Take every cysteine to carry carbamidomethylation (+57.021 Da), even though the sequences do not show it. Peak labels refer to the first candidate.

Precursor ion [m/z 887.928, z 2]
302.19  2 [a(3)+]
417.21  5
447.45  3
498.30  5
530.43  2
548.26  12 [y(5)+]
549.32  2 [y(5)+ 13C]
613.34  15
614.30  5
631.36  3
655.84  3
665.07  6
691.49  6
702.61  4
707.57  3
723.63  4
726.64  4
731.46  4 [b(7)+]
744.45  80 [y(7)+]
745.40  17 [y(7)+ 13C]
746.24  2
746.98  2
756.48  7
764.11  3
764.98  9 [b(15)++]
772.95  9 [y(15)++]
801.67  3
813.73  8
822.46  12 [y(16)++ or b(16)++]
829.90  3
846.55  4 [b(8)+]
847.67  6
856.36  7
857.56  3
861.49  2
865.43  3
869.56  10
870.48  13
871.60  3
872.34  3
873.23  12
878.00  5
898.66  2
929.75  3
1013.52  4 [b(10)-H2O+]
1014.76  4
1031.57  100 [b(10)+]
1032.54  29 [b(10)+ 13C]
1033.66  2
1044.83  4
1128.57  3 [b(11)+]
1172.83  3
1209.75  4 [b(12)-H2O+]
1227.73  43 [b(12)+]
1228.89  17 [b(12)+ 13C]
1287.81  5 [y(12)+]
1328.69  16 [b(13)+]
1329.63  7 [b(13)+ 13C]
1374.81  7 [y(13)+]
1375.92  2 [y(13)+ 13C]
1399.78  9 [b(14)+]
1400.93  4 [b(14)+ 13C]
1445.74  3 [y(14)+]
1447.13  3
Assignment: MVVASDKDGQPVTAEDL, high, 99%
Mods: none; Molecular formula: C74H123N19O29S; Matched intensity: 69%; Bond coverage: 12 of 16; Source protein: Monofunctional C1-tetrahydrofolate synthase, mitochondrial (Mthfd1l, Q3V3R1); Measured neutral mass: 1773.841 Da

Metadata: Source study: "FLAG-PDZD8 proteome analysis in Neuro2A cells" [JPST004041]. The analysed material came from Mus musculus. The study identifies proteins that associate with PDZD8 in mouse Neuro2A cells. FLAG-PDZD8 complexes were purified from cells stably expressing FLAG-PDZD8 or an empty control vector and analysed by shotgun proteomics; peptides found in the control were subtracted from those in the FLAG-PDZD8 pull-down. Experimental condition: strain: Neuro2A; material: cells; extract: anti-FLAG immunoprecipitate, SDS-PAGE. The digest was prepared with trypsin. Run on LTQ Orbitrap. Fragment m/z values are accurate only to about 0.5.